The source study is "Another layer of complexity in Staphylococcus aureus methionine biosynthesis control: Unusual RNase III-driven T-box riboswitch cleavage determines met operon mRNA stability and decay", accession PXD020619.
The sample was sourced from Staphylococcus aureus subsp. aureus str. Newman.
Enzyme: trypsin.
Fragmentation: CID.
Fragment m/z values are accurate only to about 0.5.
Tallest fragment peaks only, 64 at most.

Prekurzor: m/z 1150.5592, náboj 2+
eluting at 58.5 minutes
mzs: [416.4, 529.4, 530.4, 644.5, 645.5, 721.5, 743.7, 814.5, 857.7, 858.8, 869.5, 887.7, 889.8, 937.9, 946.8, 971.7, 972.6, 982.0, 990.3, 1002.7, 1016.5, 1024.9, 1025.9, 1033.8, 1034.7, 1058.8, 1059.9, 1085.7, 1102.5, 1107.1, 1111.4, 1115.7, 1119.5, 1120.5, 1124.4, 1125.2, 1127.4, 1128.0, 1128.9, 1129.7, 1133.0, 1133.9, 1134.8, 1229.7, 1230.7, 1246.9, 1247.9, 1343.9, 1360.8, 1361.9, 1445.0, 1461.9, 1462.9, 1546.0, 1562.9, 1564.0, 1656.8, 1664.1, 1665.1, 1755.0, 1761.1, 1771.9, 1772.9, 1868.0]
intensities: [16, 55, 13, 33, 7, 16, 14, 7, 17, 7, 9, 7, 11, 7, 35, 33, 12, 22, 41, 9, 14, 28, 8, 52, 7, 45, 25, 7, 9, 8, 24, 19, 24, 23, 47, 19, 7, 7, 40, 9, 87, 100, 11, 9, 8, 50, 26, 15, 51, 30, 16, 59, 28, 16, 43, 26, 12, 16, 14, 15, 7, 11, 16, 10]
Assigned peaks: 416.4 -> y3 +LKR, 529.4 -> y4 +I, 644.5 -> y5 +D, 743.7 -> y6 +V, 857.7 -> y7 +N, 971.7 -> y8 +N, 1058.8 -> y9 +S, 1246.9 -> y11 +TS, 1360.8 -> y12 +N, 1461.9 -> y13 +T, 1562.9 -> y14 +T, 1664.1 -> y15 +T, 889.8 -> y16 2+ +N, 946.8 -> y17 2+ +N, 990.3 -> y18 2+ +S, 1033.8 -> y19 2+ +S, 1107.1 -> y20 2+ +F, 1656.8 -> b16, 1771.9 -> b17 +D, 1229.7 -> y11-NH3, 1761.1 -> y16-NH3, 721.5 -> b7-NH3, 1868.0 -> b18-NH3, 530.4 -> y4 isotope, 645.5 -> y5 isotope, 858.8 -> y7 isotope, 972.6 -> y8 isotope, 1059.9 -> y9 isotope, 1230.7 -> y11-NH3 isotope, 1247.9 -> y11 isotope, 1361.9 -> y12 isotope, 1462.9 -> y13 isotope, 1564.0 -> y14 isotope, 1665.1 -> y15 isotope
Suggested sequence: SFSSNNTTTNTSSNNVDILKR
Probability: 99%
Mods: none | Elemental formula: C93H154N30O38 | Calculated monoisotopic mass: 2299.1040 Da | Source protein: Cell cycle protein GpsB (gpsB, A6QGZ6) | Residues: 83-103 | Species: Staphylococcus aureus | Stretches of unproven order: T11-S12, L19-R21